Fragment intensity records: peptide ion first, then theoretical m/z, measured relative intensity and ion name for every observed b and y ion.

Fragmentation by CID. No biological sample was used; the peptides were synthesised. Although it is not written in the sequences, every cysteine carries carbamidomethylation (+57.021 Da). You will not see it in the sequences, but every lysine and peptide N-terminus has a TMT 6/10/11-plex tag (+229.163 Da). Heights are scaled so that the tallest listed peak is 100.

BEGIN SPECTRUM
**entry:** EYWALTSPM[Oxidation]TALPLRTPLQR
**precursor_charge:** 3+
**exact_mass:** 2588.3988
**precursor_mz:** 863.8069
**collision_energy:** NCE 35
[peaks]
    708.355; 100% [b3]
    779.393; 100% [b4]
    892.477; 100% [b5]
    1034.572; 100% [y18++]
    1116.104; 100% [y19++]
END SPECTRUM

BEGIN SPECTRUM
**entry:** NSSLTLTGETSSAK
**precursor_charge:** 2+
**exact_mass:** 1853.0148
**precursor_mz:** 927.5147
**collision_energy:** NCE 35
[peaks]
    344.213; 15% [b1]
    376.276; 35% [y1]
    431.245; 16% [b2]
    447.313; 19% [y2]
    518.277; 37% [b3]
    534.345; 24% [y3]
    621.377; 32% [y4]
    631.361; 48% [b4]
    722.425; 54% [y5]
    732.409; 67% [b5]
    755.912; 2% [y13++]
    845.493; 52% [b6]
    851.467; 19% [y6]
    908.489; 70% [y7]
    946.541; 40% [b7]
    1003.562; 10% [b8]
    1009.536; 100% [y8]
    1122.620; 48% [y9]
    1132.605; 40% [b9]
    1223.668; 57% [y10]
    1233.652; 18% [b10]
    1320.684; 9% [b11]
    1336.752; 17% [y11]
    1407.716; 7% [b12]
    1423.784; 16% [y12]
    1478.754; 14% [b13]
    1510.816; 17% [y13]
END SPECTRUM

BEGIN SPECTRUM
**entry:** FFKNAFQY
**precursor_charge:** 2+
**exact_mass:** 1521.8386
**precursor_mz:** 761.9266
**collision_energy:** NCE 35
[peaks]
    310.140; 1% [y2]
    377.239; 5% [b1]
    498.308; 11% [b4++]
    524.307; 3% [b2]
    533.826; 15% [b5++]
    607.360; 42% [b6++]
    671.390; 100% [b7++]
    881.565; 3% [b3]
    995.608; 2% [b4]
    999.546; 4% [y6]
    1066.645; 6% [b5]
    1146.615; 7% [y7]
    1213.713; 6% [b6]
END SPECTRUM

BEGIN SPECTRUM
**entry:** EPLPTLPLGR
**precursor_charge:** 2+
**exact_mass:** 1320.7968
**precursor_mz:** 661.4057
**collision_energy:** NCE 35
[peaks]
    359.213; 40% [b1]
    377.235; 1% [y7++]
    442.277; 7% [y4]
    456.266; 2% [b2]
    555.361; 2% [y5]
    569.350; 13% [b3]
    753.462; 19% [y7]
    767.450; 5% [b5]
    866.546; 2% [y8]
    880.534; 17% [b6]
    963.599; 100% [y9]
    1090.671; 1% [b8]
    1147.692; 4% [b9]
END SPECTRUM

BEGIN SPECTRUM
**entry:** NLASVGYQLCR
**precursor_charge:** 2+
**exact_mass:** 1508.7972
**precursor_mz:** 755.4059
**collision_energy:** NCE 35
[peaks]
    335.150; 5% [y2]
    344.213; 61% [b1]
    448.234; 8% [y3]
    457.297; 56% [b2]
    491.742; 1% [y8++]
    527.261; 4% [y9++]
    528.334; 59% [b3]
    576.292; 10% [y4]
    615.366; 49% [b4]
    714.435; 37% [b5]
    739.356; 11% [y5]
    771.456; 42% [b6]
    796.377; 73% [y6]
    895.445; 32% [y7]
    934.520; 27% [b7]
    982.477; 85% [y8]
    1053.515; 100% [y9]
    1062.578; 40% [b8]
    1166.599; 46% [y10]
    1175.662; 21% [b9]
    1335.693; 17% [b10]
END SPECTRUM

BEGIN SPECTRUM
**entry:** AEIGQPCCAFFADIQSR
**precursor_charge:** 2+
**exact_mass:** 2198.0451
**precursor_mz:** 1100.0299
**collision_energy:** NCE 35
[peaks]
    390.210; 2% [y3]
    430.250; 32% [b2]
    503.294; 41% [y4]
    543.334; 15% [b3]
    600.355; 16% [b4]
    618.321; 10% [y5]
    689.358; 9% [y6]
    728.414; 64% [b5]
    736.326; 3% [y12++]
    825.467; 1% [b6]
    836.426; 13% [y7]
    983.495; 11% [y8]
    985.497; 4% [b7]
    1054.532; 23% [y9]
    1145.528; 5% [b8]
    1214.562; 7% [y10]
    1216.565; 9% [b9]
    1363.634; 13% [b10]
    1374.593; 6% [y11]
    1471.646; 100% [y12]
    1510.702; 8% [b11]
    1581.739; 6% [b12]
    1599.704; 4% [y13]
    1656.726; 30% [y14]
    1696.766; 33% [b13]
    1769.810; 12% [y15]
    1809.850; 4% [b14]
    1898.852; 5% [y16]
    1937.909; 2% [b15]
END SPECTRUM

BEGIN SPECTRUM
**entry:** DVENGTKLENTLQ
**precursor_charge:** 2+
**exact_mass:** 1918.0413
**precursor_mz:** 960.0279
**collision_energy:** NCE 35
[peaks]
    345.197; 14% [b1]
    444.266; 6% [b2]
    573.308; 17% [b3]
    588.345; 3% [y8++]
    601.843; 12% [b7++]
    658.385; 17% [b8++]
    687.351; 9% [b4]
    717.378; 1% [y6]
    722.906; 50% [b9++]
    744.373; 5% [b5]
    779.927; 58% [b10++]
    830.451; 100% [b11++]
    845.420; 5% [b6]
    886.993; 79% [b12++]
    1074.636; 6% [y7]
    1175.683; 4% [y8]
    1202.678; 8% [b7]
    1232.705; 9% [y9]
    1315.762; 6% [b8]
    1346.748; 11% [y10]
    1444.805; 5% [b9]
    1475.790; 6% [y11]
    1558.848; 3% [b10]
    1574.859; 8% [y12]
    1772.979; 1% [b12]
END SPECTRUM